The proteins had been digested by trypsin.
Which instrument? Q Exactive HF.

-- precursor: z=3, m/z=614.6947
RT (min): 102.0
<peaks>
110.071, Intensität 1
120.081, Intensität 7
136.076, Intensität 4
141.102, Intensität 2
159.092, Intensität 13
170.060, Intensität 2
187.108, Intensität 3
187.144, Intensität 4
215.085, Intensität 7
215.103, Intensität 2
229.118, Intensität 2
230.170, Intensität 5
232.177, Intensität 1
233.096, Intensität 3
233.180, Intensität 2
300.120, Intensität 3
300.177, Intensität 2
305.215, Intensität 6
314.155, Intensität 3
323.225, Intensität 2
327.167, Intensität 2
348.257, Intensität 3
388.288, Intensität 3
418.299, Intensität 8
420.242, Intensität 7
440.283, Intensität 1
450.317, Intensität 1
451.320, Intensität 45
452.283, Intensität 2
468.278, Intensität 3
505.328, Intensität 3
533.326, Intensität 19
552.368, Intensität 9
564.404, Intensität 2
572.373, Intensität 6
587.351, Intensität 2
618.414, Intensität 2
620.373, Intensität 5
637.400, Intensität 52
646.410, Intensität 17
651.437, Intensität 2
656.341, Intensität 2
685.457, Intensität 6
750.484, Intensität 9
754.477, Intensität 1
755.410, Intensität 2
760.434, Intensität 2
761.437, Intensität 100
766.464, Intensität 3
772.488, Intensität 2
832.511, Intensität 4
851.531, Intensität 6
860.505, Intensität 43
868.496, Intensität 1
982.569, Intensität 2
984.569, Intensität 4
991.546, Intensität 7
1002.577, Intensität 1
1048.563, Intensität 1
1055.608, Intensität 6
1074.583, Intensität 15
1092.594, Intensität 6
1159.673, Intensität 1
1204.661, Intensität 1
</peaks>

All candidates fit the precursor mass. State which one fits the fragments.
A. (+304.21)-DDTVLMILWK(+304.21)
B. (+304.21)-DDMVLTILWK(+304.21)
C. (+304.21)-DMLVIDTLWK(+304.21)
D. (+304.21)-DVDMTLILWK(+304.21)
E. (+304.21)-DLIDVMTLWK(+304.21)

E. Series b and y, matched ions: 5 for A, 5 for B, 8 for C, 5 for D and 12 for E.

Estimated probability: 0.99
Fragment assignments: 761.44 b4; 637.40 y2; 451.32 y1; 860.51 b5; 533.33 b2; 646.41 b3; 1074.58 b7-H2O; 159.09 imm(W); 750.48 y3; 420.24 b1; 991.55 b6; 215.09 MT-H2O internal; 1092.59 b7; 305.22 whole tag; 851.53 y4; 620.37 y2-NH3; 832.51 a5; 187.11 DV-CO internal; 505.33 a2; 233.10 MT internal; 618.41 a3; 229.12 ID internal; 215.10 DV internal; 982.57 y5
Apparently also in the isolation window: (+304.21)-LPGISETAMIFAGVDVTK(+304.21), 4+, precursor 615.10. Ions: 552.37 y2; 572.37 b3; 651.44 y3; 685.46 b4; 766.46 y4; 772.49 b5; 1002.58 b7; 1204.66 b9